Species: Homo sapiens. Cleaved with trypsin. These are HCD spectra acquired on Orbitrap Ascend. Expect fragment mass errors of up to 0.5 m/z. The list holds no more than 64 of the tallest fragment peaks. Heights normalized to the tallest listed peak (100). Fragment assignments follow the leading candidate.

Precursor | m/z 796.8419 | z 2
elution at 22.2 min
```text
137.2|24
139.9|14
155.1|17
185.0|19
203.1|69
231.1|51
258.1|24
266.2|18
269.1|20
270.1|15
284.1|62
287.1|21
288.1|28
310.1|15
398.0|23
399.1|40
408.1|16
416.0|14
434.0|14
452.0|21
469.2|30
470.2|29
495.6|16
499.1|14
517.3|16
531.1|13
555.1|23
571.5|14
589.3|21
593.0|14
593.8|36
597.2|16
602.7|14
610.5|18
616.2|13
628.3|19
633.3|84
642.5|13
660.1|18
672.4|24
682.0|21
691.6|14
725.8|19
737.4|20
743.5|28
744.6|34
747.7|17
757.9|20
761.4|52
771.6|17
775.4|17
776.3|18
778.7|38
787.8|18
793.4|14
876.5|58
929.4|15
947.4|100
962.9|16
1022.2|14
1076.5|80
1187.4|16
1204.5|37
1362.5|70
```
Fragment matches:
  155.1 y1 +K[+8.0142]
  284.1 y2 +E
  399.1 y3 +D
  470.2 y4 +A
  633.3 y5 +Y
  761.4 y6 +Q
  876.5 y7 +D
  947.4 y8 +A
  1076.5 y9 +E
  1204.5 y10 +Q
  602.7 y10++
  1362.5 y12 +GT
  682.0 y12++
  231.1 b2 +TE
  288.1 b3 +G
  517.3 b5 +TQ
  137.2 y1-H2O
  266.2 y2-H2O
  616.2 y5-NH3
  929.4 y8-H2O
  1187.4 y10-NH3
  628.3 b6-H2O
  203.1 a2
  787.8 precursor-H2O++
Peptide: TEGTQEADQYADEK[+8.0142] [secure, 99%]
Modified residues: a heavy SILAC label on K14
Monoisotopic mass: 1591.6729 Da
Precursor mass error: -2.3 ppm
Intensity explained: 55%
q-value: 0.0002
Protein: A-kinase anchor protein 12 (AKAP12, Q02952)
Protein's organism: Homo sapiens
Order taken from the database: T1-E2